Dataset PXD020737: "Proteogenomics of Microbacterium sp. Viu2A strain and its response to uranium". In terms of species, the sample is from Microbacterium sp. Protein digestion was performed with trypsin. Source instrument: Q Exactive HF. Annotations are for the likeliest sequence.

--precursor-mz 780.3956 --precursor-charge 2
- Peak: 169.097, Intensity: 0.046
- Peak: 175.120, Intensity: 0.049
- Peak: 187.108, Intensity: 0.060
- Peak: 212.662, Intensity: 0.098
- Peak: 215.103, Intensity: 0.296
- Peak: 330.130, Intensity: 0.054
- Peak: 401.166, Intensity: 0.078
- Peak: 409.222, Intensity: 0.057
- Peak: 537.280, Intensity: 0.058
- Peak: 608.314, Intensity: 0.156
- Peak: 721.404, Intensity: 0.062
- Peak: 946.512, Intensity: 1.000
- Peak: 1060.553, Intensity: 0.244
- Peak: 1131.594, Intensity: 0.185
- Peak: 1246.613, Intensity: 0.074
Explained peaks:
175.120 → y1 +R
409.222 → y3 +SF
537.280 → y4 +Q
608.314 → y5 +A
721.404 → y6 +L
946.512 → y8 +PQ
1060.553 → y9 +N
1131.594 → y10 +A
1246.613 → y11 +D
215.103 → b2 +VD
187.108 → a2
330.130 → internal-DVD
401.166 → internal-DVDA
Candidates:
1) VDVDANPQLAQSFR, 99%
Molecular formula: C67H106N20O23
Calculated monoisotopic mass: 1558.7740 Da
Precursor mass error: +1.7 ppm
Cleavages seen: 10 of 13
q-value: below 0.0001
Precursor neutral mass: 1558.777 Da
Order not fixed by the main ion series: V1-D2, P7-Q8, S12-F13